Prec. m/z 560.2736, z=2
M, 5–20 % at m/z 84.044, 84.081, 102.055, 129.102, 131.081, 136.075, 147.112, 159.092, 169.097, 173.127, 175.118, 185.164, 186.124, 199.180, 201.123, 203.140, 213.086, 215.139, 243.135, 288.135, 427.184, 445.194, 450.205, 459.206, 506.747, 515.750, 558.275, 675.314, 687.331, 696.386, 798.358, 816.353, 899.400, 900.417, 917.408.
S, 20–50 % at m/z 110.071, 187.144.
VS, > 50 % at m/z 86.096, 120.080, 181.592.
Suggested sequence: TIDDLEETLA
Chance of being right: 99%
Runners-up: -
Elemental formula: C47H78N10O21; Monoisotopic mass: 1118.5343 Da; Precursor error: -1.5 ppm; Intensity explained: 44%; Backbone bonds with an ion: 6 of 9; Order not shown by the fragments: T1-I2, L9-A10
Peak annotations:
mz,ion
203.140,y2
215.139,b2
445.194,b4
558.275,b5
687.331,b6
816.353,b7
917.408,b8
427.184,b4-H2O
798.358,b7-H2O
899.400,b8-H2O
187.144,a2
84.044,imm. E-H2O
86.096,imm. L/I
102.055,imm. E

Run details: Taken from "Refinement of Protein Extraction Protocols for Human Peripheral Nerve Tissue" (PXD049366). The sample comes from Homo sapiens. Recorded for this sample: material: sural nerve tissue, fresh frozen; extract: RIPA buffer then 8 M urea, Bullet Blender; dose: 10000 µg tissue. Protein digestion was performed with trypsin. Acquired on Orbitrap Eclipse with HCD.